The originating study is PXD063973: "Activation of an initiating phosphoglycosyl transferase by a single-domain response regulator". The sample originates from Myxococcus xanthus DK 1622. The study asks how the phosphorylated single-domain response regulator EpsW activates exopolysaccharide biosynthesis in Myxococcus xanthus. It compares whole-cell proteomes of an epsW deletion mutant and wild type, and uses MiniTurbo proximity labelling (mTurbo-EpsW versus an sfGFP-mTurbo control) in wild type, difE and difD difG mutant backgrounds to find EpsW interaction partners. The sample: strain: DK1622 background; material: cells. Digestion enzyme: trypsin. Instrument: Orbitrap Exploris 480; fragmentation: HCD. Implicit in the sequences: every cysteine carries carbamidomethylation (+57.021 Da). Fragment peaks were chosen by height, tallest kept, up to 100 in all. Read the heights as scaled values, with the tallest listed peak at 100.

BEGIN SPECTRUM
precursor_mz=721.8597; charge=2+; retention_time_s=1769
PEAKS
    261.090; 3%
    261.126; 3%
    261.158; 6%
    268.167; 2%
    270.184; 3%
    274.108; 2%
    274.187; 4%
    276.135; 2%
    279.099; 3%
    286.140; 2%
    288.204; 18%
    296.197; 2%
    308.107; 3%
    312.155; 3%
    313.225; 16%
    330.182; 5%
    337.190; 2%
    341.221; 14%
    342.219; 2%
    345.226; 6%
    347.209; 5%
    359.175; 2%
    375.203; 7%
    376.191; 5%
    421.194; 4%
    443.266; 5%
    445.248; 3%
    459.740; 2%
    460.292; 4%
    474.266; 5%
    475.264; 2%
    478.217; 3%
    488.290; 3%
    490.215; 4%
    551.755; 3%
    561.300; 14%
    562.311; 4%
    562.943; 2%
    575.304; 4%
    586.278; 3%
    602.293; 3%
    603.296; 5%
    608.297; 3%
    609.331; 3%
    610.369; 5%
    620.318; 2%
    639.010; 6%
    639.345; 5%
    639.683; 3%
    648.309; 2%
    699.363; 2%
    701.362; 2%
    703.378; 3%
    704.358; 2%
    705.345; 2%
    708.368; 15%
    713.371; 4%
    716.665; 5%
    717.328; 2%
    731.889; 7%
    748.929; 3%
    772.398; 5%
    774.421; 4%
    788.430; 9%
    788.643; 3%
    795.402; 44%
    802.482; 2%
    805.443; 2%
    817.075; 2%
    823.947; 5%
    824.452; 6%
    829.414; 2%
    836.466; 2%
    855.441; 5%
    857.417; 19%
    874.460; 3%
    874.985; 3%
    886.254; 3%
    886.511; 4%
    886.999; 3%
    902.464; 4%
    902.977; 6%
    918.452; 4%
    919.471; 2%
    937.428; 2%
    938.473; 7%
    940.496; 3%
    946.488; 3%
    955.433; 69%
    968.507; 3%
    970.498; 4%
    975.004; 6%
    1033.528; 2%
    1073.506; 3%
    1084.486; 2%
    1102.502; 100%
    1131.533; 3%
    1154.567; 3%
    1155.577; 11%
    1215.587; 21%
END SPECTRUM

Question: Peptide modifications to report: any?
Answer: Negative.

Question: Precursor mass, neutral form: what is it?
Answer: A neutral mass of 1441.705 Da follows from (m/z − 1.00728) × 2.

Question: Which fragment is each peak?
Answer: y2 +VR at 274.187 | y3 +A at 345.226 | y4 +E at 474.266 | y5 +S at 561.300 | y6 +F at 708.368 | y7 +S at 795.402 | y8 +C at 955.433 | y8++ at 478.217 | y9 +F at 1102.502 | y9++ at 551.755 | y10 +I at 1215.587 | y10++ at 608.297 | b4 at 341.221 | b5 +F at 488.290 | y8-H2O at 937.428 | y9-H2O at 1084.486 | a4 at 313.225 | a5 at 460.292 | int IF at 261.158 | int GVI at 270.184 | int FC at 308.107 | int IFC at 421.194

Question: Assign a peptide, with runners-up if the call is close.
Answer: AGVIFCSFSEAVR, probability 99%

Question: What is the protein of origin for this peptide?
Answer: FeS assembly protein SufB (sufB, Q1DD60), residues 145 to 157.